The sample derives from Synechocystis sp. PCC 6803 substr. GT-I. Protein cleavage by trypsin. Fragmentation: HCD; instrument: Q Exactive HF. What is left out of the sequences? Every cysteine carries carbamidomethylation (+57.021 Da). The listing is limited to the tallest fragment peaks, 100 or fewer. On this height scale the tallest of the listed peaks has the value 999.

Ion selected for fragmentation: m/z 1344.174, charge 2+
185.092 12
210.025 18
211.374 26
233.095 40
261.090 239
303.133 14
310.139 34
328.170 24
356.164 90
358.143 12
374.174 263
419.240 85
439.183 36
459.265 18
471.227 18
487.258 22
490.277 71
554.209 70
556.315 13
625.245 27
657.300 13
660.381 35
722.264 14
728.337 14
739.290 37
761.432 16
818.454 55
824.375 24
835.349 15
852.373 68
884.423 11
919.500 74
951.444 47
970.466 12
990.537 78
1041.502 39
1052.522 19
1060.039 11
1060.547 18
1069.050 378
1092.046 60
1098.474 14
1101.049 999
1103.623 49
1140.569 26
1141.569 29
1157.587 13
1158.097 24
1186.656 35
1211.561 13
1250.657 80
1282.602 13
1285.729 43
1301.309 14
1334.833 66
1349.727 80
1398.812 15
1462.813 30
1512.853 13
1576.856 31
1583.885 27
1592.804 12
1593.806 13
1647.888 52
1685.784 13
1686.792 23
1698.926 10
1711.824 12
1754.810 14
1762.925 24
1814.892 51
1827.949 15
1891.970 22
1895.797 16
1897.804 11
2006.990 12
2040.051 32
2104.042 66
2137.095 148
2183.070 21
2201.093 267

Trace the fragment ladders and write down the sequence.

Neutral precursor mass: 2686.333 Da, from m/z 1344.174 at charge 2+.

y-ion series, C-terminus onward, starting at 19.018 (water plus a proton):
y ion 419.240: +400.222 = an unassigned stretch
y ion 490.277: +71.037 = A
y ion 660.381: +170.104 = a gap that may be A + V, or G + L/I (this step gives no order)
y ion 761.432: +101.051 = T
y ion 818.454: +57.022 = G
y ion 919.500: +101.046 = T
y ion 990.537: +71.037 = A
y ion 1103.623: +113.086 = L/I
y ion 1250.657: +147.034 = M(+15.99)
y ion 1349.727: +99.070 = V
y ion 1462.813: +113.086 = L/I
y ion 1576.856: +114.043 = N
y ion 1647.888: +71.032 = A
y ion 1762.925: +115.037 = D
y ion 1891.970: +129.045 = E
y ion 2006.990: +115.020 = D
y ion 2104.042: +97.052 = P
y ion 2201.093: +97.051 = P
MH+ minus the last y ion: 486.25 = an unassigned stretch

Beginning at a proton (1.007), read the b ions from the N-terminus:
b2 261.090: +260.083 = a gap that may be E + M (this step gives no order)
b3 374.174: +113.084 = L/I
b4 487.258: +113.084 = L/I

These steps get as far as <gap 260.083>LLPPDEDANLVM[+15.9949]LATGT<gap 170.104>A<gap 400.222>, leaving the gaps open. Mass does not tell L from I, so L stands for either.

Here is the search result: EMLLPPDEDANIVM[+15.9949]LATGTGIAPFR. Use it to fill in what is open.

260.083: EM, 260.083 by calculation
170.104: GI, 170.106 by calculation
400.222: PFR, 400.222 by calculation
Peptide mass: 2686.335 Da (calculated).

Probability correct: 99%
Assignments: y(21)++ 1101.049 | y(21)-CH4SO++ 1069.050 | y(21) 2201.093 | b(3) 374.174 | b(2) 261.090 | y(21)-CH4SO 2137.095 | b(3)-H2O 356.164 | y(3) 419.240 | y(12) 1250.657 | y(13) 1349.727 | y(10) 990.537 | y(9) 919.500 | y(4) 490.277 | PPDED internal 554.209 | y(20) 2104.042 | y(21)-H2O++ 1092.046 | y(8) 818.454 | y(16) 1647.888 | y(11) 1103.623 | y(13)-CH4SO 1285.729 | a(2) 233.095 | PPDE internal 439.183 | y(6) 660.381 | y(12)-CH4SO 1186.656 | PPD internal 310.139 | y(20)-CH4SO 2040.051 | y(15) 1576.856 | y(14) 1462.813 | y(16)-CH4SO 1583.885 | PPDEDA internal 625.245 | y(17) 1762.925 | y(22)++ isotope 1158.097 | y(18) 1891.970 | b(4) 487.258 | y(21)-H2O 2183.070 | y(20)++ 1052.522 | a(4) 459.265 | y(7) 761.432 | y(14)-CH4SO 1398.812 | y(18)-CH4SO 1827.949 | y(22)++ 1157.587 | y(15)-CH4SO 1512.853 | y(19) 2006.990 | y(17)-CH4SO 1698.926